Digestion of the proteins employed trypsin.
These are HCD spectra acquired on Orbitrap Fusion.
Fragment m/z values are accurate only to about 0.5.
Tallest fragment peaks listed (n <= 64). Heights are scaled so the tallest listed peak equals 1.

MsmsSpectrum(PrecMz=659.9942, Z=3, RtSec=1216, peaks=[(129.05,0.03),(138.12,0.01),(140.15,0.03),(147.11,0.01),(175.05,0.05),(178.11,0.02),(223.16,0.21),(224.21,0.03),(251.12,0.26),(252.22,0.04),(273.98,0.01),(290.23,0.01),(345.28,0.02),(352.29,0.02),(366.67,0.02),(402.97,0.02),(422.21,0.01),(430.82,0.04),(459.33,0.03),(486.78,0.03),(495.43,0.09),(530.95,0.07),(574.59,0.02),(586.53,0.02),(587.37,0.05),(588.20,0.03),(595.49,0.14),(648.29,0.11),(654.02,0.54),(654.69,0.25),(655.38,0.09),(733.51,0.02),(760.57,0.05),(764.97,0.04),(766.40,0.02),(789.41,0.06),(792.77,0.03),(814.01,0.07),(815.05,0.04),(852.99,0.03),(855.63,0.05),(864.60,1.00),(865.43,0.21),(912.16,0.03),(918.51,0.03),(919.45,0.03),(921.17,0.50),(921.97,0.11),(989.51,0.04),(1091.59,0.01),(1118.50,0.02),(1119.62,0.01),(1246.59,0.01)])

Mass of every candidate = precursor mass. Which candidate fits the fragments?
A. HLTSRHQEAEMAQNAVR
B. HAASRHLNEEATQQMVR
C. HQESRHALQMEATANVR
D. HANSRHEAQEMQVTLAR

Selected: A, HLTSRHQEAEMAQNAVR. Matches (b and y ions) = 22 for A, 6 for B, 7 for C and 3 for D.

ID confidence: confident, 99%
Matched peaks:
y(1): 175.05
y(3): 345.28
y(4): 459.33
y(5): 587.37
y(7): 789.41
y(8): 918.51
y(10): 1118.50
y(11): 1246.59
y(14)^2+: 814.01
y(15)^2+: 864.60
y(16)^2+: 921.17
b(2): 251.12
b(3): 352.29
b(7)^2+: 430.82
b(9)^2+: 530.95
b(13)^2+: 760.57
b(15)^2+: 852.99
y(16)-H2O^2+: 912.16
a(2): 223.16
y(9)^2+ or b(8)^2+: 495.43
b(10)^2+ or b(5): 595.49
precursor-H2O^3+: 654.02
y(10) 13C: 1119.62